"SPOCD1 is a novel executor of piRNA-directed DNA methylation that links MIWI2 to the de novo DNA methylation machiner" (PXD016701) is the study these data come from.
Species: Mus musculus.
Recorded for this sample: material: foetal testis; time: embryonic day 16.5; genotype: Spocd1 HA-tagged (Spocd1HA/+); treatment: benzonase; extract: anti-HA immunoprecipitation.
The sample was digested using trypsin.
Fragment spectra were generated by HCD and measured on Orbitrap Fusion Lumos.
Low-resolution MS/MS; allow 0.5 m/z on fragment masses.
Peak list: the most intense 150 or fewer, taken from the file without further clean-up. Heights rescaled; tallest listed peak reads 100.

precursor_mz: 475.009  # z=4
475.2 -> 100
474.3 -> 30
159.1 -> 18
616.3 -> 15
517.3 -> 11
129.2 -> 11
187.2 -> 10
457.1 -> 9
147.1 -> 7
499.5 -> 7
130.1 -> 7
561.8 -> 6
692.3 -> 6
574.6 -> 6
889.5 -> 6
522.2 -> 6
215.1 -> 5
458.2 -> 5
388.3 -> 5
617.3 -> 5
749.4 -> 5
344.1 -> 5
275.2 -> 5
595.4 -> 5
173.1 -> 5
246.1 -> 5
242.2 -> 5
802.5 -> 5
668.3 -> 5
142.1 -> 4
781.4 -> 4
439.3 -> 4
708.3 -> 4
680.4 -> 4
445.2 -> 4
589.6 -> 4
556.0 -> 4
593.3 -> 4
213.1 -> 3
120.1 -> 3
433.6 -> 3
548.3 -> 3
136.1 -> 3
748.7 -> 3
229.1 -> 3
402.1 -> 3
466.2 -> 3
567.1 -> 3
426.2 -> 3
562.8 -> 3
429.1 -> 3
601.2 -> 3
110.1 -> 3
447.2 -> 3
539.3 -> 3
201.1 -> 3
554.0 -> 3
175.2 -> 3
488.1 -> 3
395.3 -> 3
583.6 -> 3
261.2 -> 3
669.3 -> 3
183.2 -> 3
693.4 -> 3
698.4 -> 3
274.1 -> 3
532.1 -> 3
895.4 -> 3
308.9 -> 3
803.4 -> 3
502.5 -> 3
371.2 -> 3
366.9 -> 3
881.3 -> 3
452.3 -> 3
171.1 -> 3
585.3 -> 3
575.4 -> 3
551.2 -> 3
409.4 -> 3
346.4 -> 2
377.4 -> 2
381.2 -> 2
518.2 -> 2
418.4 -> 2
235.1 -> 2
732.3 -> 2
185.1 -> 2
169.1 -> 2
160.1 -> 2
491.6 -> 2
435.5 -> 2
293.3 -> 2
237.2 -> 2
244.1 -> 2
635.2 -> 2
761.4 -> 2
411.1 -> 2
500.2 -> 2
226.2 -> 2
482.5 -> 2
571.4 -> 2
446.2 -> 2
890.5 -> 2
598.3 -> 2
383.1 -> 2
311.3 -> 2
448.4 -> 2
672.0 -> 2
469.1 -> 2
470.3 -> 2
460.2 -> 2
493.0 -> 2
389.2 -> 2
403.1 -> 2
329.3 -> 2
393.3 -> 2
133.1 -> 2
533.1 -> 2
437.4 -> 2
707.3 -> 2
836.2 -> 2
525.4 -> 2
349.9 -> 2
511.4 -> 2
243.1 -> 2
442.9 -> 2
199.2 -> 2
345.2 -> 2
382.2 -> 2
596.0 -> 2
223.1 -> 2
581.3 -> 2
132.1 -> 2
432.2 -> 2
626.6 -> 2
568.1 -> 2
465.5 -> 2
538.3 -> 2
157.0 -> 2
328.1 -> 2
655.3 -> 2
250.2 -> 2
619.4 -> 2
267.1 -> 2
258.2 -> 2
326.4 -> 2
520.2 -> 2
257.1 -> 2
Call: LTSVHENLNSWVELKK, 0.99
Molecular formula: C85H137N23O26 | Backbone bonds with an ion: 11 of 15 | Source protein: E3 ubiquitin-protein ligase MYCBP2 (Mycbp2, Q7TPH6) | Neutral mass: 1896.007 Da
Peak assignments: {"159.1": "imm(W)", "616.3": "y5", "517.3": "y4", "129.2": "y1-H2O", "187.2": "a2", "147.1": "y1", "561.8": "y14+++", "889.5": "y7", "215.1": "b2", "388.3": "y3", "617.3": "y5 13C", "275.2": "y2", "802.5": "y6", "781.4": "b7", "680.4": "y11++", "548.3": "b10++", "110.1": "imm(H)", "274.1": "a3", "803.4": "y6 13C", "502.5": "y8++", "518.2": "y4 13C", "890.5": "y7 13C", "538.3": "b5", "520.2": "b5-H2O"}